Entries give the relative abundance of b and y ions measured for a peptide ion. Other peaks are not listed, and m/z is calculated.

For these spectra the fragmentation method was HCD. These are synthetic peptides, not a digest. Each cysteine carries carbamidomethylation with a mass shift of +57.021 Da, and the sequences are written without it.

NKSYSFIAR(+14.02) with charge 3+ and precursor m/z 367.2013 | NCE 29
(187.132,30) (y3++), (189.135,430) (y1), (243.145,160) (b2), (260.172,1000) (y2), (260.666,10) (y4++)
(330.177,90) (b3), (364.174,180) (b6++), (373.256,970) (y3), (493.241,70) (b4), (520.324,290) (y4)
(580.273,110) (b5), (607.356,70) (y5), (727.341,50) (b6)

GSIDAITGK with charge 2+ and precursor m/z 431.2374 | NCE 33
(145.061,130) (b2), (147.113,130) (y1), (204.134,290) (y2), (258.145,20) (b3), (305.182,710) (y3)
(373.172,20) (b4), (418.266,160) (y4), (444.209,10) (b5), (489.303,320) (y5), (604.330,1000) (y6)
(717.414,190) (y7)

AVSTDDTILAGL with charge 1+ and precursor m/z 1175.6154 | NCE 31
(171.113,203) (b2), (189.123,51) (y2), (258.145,165) (b3), (260.160,89) (y3), (373.245,114) (y4)
(474.219,304) (b5), (589.246,354) (b6), (690.294,1000) (b7), (803.378,557) (b8), (916.462,266) (b9)
(987.499,114) (b10)

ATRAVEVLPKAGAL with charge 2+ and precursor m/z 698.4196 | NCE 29
(132.102,10) (y1), (203.139,20) (y2), (329.193,20) (b3), (331.198,30) (y4), (364.208,20) (b7++)
(420.751,30) (b8++), (459.293,30) (y5), (469.277,20) (b9++), (499.299,30) (b5), (533.324,20) (b10++)
(556.345,330) (y6), (568.843,280) (b11++), (597.354,150) (b12++), (628.341,110) (b6), (632.872,60) (b13++)
(669.429,50) (y7), (727.410,230) (b7), (768.498,10) (y8), (840.494,1000) (b8), (897.540,10) (y9)
(1065.641,60) (b10)

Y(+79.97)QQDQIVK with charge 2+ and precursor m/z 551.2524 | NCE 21
(147.113,460) (y1), (246.181,240) (y2), (359.265,100) (y3), (372.096,620) (b2), (429.738,110) (y7++)
(487.324,70) (y4), (500.154,120) (b3), (602.351,350) (y5), (615.181,50) (b4), (730.409,1000) (y6)
(743.240,70) (b5), (856.324,170) (b6), (858.468,20) (y7), (955.392,280) (b7)

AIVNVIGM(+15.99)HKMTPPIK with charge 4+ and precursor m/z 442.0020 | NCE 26
(147.113,130) (y1), (185.128,270) (b2), (227.655,20) (y4++), (260.197,60) (y2), (284.197,30) (b3)
(357.250,50) (y3), (398.240,120) (b4), (454.302,230) (y4), (476.276,100) (y8++), (494.604,30) (y13+++)
(497.308,130) (b5), (527.627,130) (y14+++), (549.794,20) (y9++), (578.304,1000) (y10++), (634.846,790) (y11++)
(684.381,540) (y12++), (686.391,80) (y6), (741.402,420) (y13++), (814.486,50) (y7), (951.544,20) (y8)
(1155.601,20) (y10)

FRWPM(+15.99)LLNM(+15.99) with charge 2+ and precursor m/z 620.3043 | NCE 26
(166.053,670) (y1), (280.096,890) (y2), (304.177,250) (b2), (367.676,50) (b5++), (393.180,180) (y3)
(424.218,100) (b6++), (480.760,100) (b7++), (490.256,110) (b3), (506.264,120) (y4), (537.781,80) (b8++)
(734.344,280) (b5), (750.352,100) (y6), (847.428,440) (b6), (936.432,90) (y7), (960.512,1000) (b7)
(1074.555,430) (b8)

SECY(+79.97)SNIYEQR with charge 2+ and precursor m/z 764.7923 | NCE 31
(175.119,150) (y1), (217.082,160) (b2), (303.178,320) (y2), (377.113,110) (b3), (432.220,330) (y3)
(595.283,1000) (y4), (620.142,50) (b4), (656.755,280) (y9++), (707.174,20) (b5), (708.367,240) (y5)
(821.217,30) (b6), (822.410,240) (y6), (909.442,670) (y7), (934.301,60) (b7), (1152.472,380) (y8)
(1312.503,190) (y9)

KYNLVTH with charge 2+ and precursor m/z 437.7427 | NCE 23
(156.077,920) (y1), (257.124,540) (y2), (292.166,110) (b2), (356.193,170) (y3), (360.208,10) (b6++)
(373.695,20) (y6++), (406.208,30) (b3), (469.277,130) (y4), (519.293,70) (b4), (583.320,570) (y5)
(618.361,190) (b5), (719.409,400) (b6), (746.383,1000) (y6)

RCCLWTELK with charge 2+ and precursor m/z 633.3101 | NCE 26
(147.113,310) (y1), (260.197,570) (y2), (388.670,20) (b5++), (389.239,60) (y3), (439.194,40) (b6++)
(490.287,90) (y4), (503.715,70) (b7++), (560.257,10) (b8++), (590.254,90) (b4), (676.366,40) (y5)
(776.333,180) (b5), (877.381,150) (b6), (1006.423,1000) (b7), (1119.507,400) (b8)

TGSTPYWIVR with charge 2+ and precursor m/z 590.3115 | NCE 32
(159.076,190) (b2), (175.119,70) (y1), (246.108,80) (b3), (274.187,60) (y2), (347.156,20) (b4)
(387.271,70) (y3), (417.237,240) (y6++), (467.761,50) (y7++), (573.351,160) (y4), (736.414,150) (y5)
(833.467,1000) (y6), (934.515,90) (y7), (1021.547,110) (y8), (1078.568,50) (y9)

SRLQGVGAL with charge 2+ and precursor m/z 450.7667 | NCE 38
(132.102,870) (y1), (203.139,170) (y2), (244.140,110) (b2), (260.160,30) (y3), (271.656,20) (b5++)
(357.224,60) (b3), (485.283,150) (b4), (542.305,550) (b5), (641.373,190) (b6), (698.394,1000) (b7)
(769.432,270) (b8)